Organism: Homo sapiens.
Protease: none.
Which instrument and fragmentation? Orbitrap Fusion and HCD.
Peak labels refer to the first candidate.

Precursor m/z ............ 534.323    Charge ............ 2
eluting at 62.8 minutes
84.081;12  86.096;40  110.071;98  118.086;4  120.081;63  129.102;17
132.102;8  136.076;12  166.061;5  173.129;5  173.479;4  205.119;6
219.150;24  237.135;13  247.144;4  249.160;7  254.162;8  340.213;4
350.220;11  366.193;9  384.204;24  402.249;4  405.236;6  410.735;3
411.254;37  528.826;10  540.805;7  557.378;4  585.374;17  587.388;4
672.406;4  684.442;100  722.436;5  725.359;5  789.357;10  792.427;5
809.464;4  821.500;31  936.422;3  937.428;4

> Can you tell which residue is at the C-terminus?
Valine, symbol V.

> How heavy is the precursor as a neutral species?
1066.631 Da, obtained as 2 × (m/z − 1.00728).

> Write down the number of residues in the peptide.
It has 9 residues.

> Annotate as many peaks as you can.
118.086 (y(1) +V) | 205.119 (y(2) +S) | 587.388 (y(5) +RLL) | 684.442 (y(6) +P) | 821.500 (y(7) +H) | 411.254 (y(7)^2+) | 247.144 (b(2) +FV) | 384.204 (b(3) +H) | 402.249 (y(7)-H2O^2+) | 366.193 (b(3)-H2O) | 219.150 (a(2)) | 237.135 (int VH) | 254.162 (int PR) | 86.096 (immonium L/I) | 110.071 (immonium H) | 120.081 (immonium F)

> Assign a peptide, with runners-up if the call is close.
FVHPRLLSV
Estimated probability: 99%